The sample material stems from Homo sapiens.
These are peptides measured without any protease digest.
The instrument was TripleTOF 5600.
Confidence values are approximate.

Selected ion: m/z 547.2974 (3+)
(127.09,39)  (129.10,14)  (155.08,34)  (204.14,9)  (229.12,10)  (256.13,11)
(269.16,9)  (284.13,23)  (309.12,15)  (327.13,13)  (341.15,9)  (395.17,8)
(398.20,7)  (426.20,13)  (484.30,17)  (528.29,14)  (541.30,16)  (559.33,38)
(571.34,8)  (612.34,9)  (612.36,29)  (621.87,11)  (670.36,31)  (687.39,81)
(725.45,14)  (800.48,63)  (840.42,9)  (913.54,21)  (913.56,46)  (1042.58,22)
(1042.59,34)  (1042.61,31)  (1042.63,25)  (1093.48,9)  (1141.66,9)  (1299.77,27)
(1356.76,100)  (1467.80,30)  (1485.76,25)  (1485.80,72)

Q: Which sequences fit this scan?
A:
- GPEGGTVELIQGRAAKG (0.99)

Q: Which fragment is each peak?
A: {"155.08": "b2", "204.14": "y2", "229.12": "internal VE", "256.13": "a3", "284.13": "b3", "341.15": "b4", "528.29": "y16^3+", "541.30": "parent-H2O^3+", "559.33": "y6", "571.34": "y11^2+", "621.87": "y12^2+", "670.36": "y7-NH3", "687.39": "y7", "800.48": "y8", "840.42": "b9", "913.56": "y9", "1042.59": "y10", "1141.66": "y11", "1356.76": "y14", "1467.80": "y15-H2O", "1485.80": "y15"}